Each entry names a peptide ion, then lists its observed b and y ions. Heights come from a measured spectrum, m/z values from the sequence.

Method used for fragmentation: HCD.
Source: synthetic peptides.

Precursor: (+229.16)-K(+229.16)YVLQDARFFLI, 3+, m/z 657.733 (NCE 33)
132.102 4 y1
245.186 5 y2
294.218 7 b1^2
375.749 13 b2^2
425.284 35 b3^2
481.826 18 b4^2
545.855 11 b5^2
587.428 2 b1
603.368 100 b6^2
638.887 4 b7^2
695.424 1 y5
716.937 1 b8^2
766.461 48 y6
790.472 2 b9^2
849.560 1 b3
864.006 6 b10^2
881.488 5 y7
920.548 4 b11^2
1009.547 7 y8
1122.631 12 y9
1221.699 2 y10
1384.762 1 y11

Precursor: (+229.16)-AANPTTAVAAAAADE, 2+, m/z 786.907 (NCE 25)
148.060 18 y1
263.087 73 y2
334.124 27 y3
405.162 55 y4
476.199 45 y5
486.287 36 b3
547.236 27 y6
618.273 27 y7
684.388 18 b5
785.435 27 b6
856.473 64 b7
955.541 100 b8
1026.578 73 b9
1097.615 73 b10
1168.652 64 b11
1239.689 18 b12

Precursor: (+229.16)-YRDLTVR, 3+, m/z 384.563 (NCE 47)
175.119 100 y1
274.187 21 y2
275.171 12 b2^2
332.684 51 b3^2
380.227 1 y6^2
389.226 2 b4^2
393.234 18 b1
488.319 13 y4
603.346 6 y5

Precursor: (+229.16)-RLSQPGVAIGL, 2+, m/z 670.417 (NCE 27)
132.102 2 y1
189.123 7 y2
302.207 7 y3
373.245 3 y4
386.271 2 b1
434.764 3 b6^2
484.298 20 b7^2
519.817 75 b8^2
576.359 100 b9^2
586.387 2 b3
604.869 38 b10^2
626.387 13 y7
714.446 16 b4
868.520 1 b6
967.589 8 b7
1038.626 14 b8
1151.710 2 b9
1208.731 1 b10

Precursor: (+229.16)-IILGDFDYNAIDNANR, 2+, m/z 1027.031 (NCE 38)
175.119 21 y1
289.162 4 y2
343.254 100 b1
360.199 7 y3
456.338 58 b2
474.242 94 y4
569.422 21 b3
589.269 7 y5
626.444 6 b4
702.353 3 y6
741.471 22 b5
773.390 5 y7
887.433 3 y8
1003.566 17 b7
1050.496 26 y9
1165.523 3 y10
1166.630 3 b8
1280.672 4 b9
1312.592 11 y11
1351.710 3 b10
1427.619 2 y12
1484.640 7 y13
1579.821 1 b12
1597.724 5 y14
1710.808 3 y15

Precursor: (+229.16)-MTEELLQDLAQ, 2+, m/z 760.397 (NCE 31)
147.076 32 y1
218.114 19 y2
331.198 2 y3
361.211 2 b1
591.301 6 b3
720.344 40 b4
833.428 100 b5
946.512 68 b6
1074.570 15 b7
1189.597 72 b8
1302.681 18 b9
1373.718 9 b10

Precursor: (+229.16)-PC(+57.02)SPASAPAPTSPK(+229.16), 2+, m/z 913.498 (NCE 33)
376.276 11 y1
473.328 100 y2
487.254 19 b2
560.361 27 y3
574.286 40 b3
626.859 1 y11^2
661.408 3 y4
742.376 14 b5
758.461 59 y5
829.408 27 b6
900.445 56 b7
926.551 54 y7
997.588 9 y8
1068.535 25 b9
1084.620 6 y9
1155.657 2 y10
1252.710 11 y11
1266.635 5 b11
1339.742 2 y12
1353.667 9 b12

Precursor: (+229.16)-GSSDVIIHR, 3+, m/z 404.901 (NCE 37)
156.593 2 y2^2
175.119 21 y1
287.192 2 b1
312.178 14 y2
374.224 4 b2
425.262 28 y3
461.256 7 b3
538.346 16 y4
576.283 100 b4
637.414 2 y5
675.351 12 b5
788.435 2 b6

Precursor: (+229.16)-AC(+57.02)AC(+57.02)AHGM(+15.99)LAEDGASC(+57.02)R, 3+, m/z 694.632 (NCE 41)
175.119 19 y1
301.207 11 b1
335.150 7 y2
422.182 4 y3
450.705 54 b6^2
461.238 26 b2
479.215 91 b7^2
493.219 6 y4
532.275 32 b3
550.240 100 y5
552.733 20 b8^2
665.267 22 y6
692.306 79 b4
763.343 77 b5
794.310 16 y7
865.347 33 y8
900.402 5 b6
978.431 14 y9

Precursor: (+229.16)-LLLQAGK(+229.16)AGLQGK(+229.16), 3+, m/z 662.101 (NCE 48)
343.254 100 b1
376.276 15 y1
433.297 20 y2
456.338 66 b2
561.356 11 y3
569.422 25 b3
674.440 4 y4
697.481 19 b4
731.461 9 y5
768.518 8 b5
802.498 10 y6
825.540 5 b6

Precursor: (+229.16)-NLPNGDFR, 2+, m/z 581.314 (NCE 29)
175.119 6 y1
322.187 100 y2
344.213 7 b1
457.297 16 b2
668.393 1 b4
705.331 9 y6
818.416 3 y7
840.441 89 b6
987.510 4 b7